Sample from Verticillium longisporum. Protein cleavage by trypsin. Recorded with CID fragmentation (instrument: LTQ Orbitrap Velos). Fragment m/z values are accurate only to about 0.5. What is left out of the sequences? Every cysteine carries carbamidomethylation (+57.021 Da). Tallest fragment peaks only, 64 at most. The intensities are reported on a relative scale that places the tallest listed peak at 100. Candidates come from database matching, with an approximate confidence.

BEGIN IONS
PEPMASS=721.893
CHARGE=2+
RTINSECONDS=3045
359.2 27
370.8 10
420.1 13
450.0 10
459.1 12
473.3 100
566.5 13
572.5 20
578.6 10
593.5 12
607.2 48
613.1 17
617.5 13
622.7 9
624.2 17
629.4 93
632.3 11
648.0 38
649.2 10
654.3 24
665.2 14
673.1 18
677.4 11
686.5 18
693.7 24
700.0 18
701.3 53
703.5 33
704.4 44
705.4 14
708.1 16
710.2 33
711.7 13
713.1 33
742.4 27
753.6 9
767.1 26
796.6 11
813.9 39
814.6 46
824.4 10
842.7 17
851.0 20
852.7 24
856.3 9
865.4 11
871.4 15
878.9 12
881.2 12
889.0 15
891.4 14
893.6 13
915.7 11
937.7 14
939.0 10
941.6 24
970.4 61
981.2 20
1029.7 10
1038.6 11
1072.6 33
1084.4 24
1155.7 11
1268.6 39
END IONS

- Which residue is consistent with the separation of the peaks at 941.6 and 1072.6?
  The residue matching the gap of 131.0 is methionine (M), residue mass 131.0.

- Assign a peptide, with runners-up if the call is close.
  DAAIMQALGVNAIR 99%

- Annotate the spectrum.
  359.2: y3
473.3: y4
572.5: y5
593.5: y11(2+)
629.4: y6
701.3: b7
713.1: p-H2O(2+)
742.4: y7
814.6: b8
871.4: b9
941.6: y9
970.4: b10
1072.6: y10
1084.4: b11
1155.7: b12
1268.6: b13

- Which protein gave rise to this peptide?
  1,3-beta-glucanosyltransferase (BN1723_011600, A0A0G4L8Z7), residues 312 to 325 (shared; other genes: 2).

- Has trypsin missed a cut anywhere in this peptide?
  Zero.